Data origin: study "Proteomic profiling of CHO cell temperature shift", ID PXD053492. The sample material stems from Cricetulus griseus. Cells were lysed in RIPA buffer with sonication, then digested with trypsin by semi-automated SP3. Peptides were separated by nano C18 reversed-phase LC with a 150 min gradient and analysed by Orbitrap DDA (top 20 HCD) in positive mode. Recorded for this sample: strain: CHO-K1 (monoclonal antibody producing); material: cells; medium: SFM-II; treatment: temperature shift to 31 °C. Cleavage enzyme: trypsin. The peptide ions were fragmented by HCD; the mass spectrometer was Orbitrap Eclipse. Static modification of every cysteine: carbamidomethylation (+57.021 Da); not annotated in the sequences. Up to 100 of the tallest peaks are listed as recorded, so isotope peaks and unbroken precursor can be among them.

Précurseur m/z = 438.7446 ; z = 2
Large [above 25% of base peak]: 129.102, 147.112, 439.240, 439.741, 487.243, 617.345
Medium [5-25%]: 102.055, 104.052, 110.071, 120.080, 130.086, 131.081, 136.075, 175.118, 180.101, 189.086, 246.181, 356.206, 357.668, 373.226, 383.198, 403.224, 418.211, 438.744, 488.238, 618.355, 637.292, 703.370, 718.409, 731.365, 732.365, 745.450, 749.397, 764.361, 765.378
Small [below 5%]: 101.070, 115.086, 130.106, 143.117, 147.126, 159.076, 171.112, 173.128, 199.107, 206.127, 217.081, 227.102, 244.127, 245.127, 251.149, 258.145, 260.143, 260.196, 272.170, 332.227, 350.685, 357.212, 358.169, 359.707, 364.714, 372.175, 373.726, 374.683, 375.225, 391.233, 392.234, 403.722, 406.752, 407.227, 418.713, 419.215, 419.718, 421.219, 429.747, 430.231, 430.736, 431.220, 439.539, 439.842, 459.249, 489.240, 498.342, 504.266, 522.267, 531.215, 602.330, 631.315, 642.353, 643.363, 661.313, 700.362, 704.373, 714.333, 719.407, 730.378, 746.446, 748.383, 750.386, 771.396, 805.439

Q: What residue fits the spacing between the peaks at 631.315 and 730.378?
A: Between the peaks lies a gap of 99.063, matching valine (V), for which the residue mass is 99.068.

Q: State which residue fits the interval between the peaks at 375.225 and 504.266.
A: Spacing 129.041 -> glutamate (E), residue mass 129.043.

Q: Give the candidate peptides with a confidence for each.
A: MKIEEVK (prob. 0.85)

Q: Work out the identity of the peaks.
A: 129.102 -> y1-H2O+, 147.112 -> y1+, 487.243 -> y4-NH3+, 617.345 -> y5+, 438.744 -> p++, 130.086 -> y1-NH3+, 104.052 -> Imm-M, 745.450 -> y6+, 246.181 -> y2+, 373.226 -> b3+, 102.055 -> Imm-E, 356.206 -> b3-NH3+, 244.127 -> y4-NH3++, 372.175 -> IEE internal, 504.266 -> y4+, 130.106 -> y1-H2O+ 13C, 260.143 -> b2+, 730.378 -> b6+, 357.212 -> y3-H2O+, 364.714 -> y6-NH3++, 429.747 -> p-H2O++, 375.225 -> y3+, 631.315 -> b5+, 430.231 -> p-NH3++

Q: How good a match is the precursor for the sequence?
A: Theory gives m/z 438.7466; the error is then -4.6 ppm.

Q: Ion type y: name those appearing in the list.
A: y1, y2, y3, y4, y5 and y6.